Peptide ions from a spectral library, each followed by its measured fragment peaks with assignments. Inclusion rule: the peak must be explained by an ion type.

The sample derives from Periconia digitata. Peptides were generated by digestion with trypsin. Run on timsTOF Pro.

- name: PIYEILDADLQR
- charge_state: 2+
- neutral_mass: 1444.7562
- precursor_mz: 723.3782
m/z (Th)|height|annotation
374.204|37|b3
406.192|32|internal-IYE
416.261|10|y3
503.247|114|b4
531.287|23|y4
602.322|41|y5
616.328|115|b5
618.315|54|y10++
699.333|13|y6-H2O
717.344|189|y6
729.414|68|b6
813.396|23|y7-NH3
830.431|284|y7
915.469|11|b8
943.514|172|y8
1055.538|14|y9-NH3
1072.563|155|y9
1235.612|262|y10
1271.656|13|b11
1445.750|999|p
//
ID confidence: high, 99%

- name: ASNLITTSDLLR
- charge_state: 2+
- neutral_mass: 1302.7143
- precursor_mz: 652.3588
m/z (Th)|height|annotation
273.116|39|b3
358.204|68|a4
386.199|132|b4
401.283|16|y3
471.285|32|a5
482.261|26|b5-NH3
499.282|51|b5
516.308|26|y4
600.329|21|b6
603.340|90|y5
704.389|222|y6
770.398|33|b8-H2O
787.429|26|y7-H2O
805.437|999|y7
900.505|21|y8-H2O
918.520|581|y8
1031.603|99|y9
//
ID confidence: high, 99%

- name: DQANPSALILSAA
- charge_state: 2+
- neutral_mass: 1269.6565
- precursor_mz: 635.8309
m/z (Th)|height|annotation
244.092|125|b2
361.205|38|y4
369.212|51|internal-PSAL
401.176|39|a4
412.138|56|b4-NH3
429.170|140|b4
595.238|35|b6-H2O
595.374|131|internal-PSALIL
613.251|48|b6
666.281|135|b7-H2O
667.268|46|b7-NH3
684.292|98|b7
745.444|39|y8
779.375|45|b8-H2O
780.355|169|b8-NH3
797.373|869|b8
842.493|218|y9
893.435|63|b9-NH3
910.459|999|b9
1092.569|35|b11-H2O
//
ID confidence: high, 99%

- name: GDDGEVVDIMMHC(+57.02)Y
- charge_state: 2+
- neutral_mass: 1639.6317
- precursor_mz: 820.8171
m/z (Th)|height|annotation
302.095|61|internal-DGE
345.102|55|b4
401.166|63|internal-DGEV
417.120|36|internal-DDGE
474.137|247|b5
479.164|161|y3
545.218|80|a6
555.196|150|b6-H2O
573.210|451|b6
610.207|212|y4
644.286|86|a7
654.277|40|b7-H2O
672.283|349|b7
741.249|307|y5
787.302|84|b8
854.331|272|y6
882.376|71|b9-H2O
900.385|370|b9
969.358|855|y7
1068.424|999|y8
1162.471|39|b11
1167.498|397|y9
1468.588|67|y12
1640.631|852|p
//
ID confidence: high, 99%